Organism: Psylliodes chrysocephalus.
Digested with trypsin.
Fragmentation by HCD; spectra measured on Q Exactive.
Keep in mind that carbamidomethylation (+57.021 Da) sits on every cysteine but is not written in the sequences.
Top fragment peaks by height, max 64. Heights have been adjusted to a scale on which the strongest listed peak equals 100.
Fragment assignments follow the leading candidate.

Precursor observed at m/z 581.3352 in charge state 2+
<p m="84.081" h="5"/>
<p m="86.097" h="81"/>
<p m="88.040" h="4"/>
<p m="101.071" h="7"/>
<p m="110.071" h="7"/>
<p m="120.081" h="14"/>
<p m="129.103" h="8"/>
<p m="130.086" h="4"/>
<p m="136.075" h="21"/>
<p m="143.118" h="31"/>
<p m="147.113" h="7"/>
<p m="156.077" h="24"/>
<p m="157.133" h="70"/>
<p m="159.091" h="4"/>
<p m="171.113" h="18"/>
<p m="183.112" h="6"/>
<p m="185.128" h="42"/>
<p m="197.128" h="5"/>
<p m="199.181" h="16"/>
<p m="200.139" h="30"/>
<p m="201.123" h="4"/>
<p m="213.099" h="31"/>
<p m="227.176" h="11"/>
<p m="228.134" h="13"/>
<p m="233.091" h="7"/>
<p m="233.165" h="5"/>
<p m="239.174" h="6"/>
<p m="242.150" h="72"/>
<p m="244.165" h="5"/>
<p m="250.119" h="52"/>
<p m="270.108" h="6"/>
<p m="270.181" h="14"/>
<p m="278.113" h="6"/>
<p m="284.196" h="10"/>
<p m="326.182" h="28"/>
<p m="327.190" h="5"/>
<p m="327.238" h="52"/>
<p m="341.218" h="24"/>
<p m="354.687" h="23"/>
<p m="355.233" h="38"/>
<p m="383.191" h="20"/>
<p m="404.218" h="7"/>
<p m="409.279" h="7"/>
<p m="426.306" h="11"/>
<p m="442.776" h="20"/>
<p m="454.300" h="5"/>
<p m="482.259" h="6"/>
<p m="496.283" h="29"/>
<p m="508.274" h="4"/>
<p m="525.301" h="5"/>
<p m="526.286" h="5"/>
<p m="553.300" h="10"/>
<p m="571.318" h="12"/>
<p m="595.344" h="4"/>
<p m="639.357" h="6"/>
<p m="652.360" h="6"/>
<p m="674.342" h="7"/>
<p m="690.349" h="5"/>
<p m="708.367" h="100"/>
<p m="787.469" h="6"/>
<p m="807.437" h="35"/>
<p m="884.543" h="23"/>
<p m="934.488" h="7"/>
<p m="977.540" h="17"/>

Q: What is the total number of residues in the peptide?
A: Peptide length = 12 residues.

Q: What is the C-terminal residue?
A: H (histidine).

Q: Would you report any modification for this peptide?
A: Modifications to report: none.

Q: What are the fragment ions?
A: 708.367: y7, 86.097: imm. L/I, 242.150: b3, 157.133: a2, 327.238: a4, 185.128: b2, 355.233: b4, 807.437: y8, 213.099: y2, 143.118: internal LG-CO, 496.283: y5, 326.182: y3, 156.077: y1, 341.218: internal GIIG, 354.687: y7 2+, 383.191: internal PDGI, 171.113: internal LG, 977.540: y10, 199.181: internal II-CO, 270.181: internal GIV, 426.306: a5, 227.176: internal II, 284.196: internal LGI, 553.300: internal PDGIIG, 110.071: imm. H, 404.218: y8 2+, 270.108: internal PDG, 454.300: b5, 197.128: internal VP, 88.040: imm. D

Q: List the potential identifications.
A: ALGIVPDGIIGH - almost certain, 99%

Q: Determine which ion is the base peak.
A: The peak at m/z 708.367 is assigned to y7, which represents the last 7 residues (PDGIIGH), charge 1+.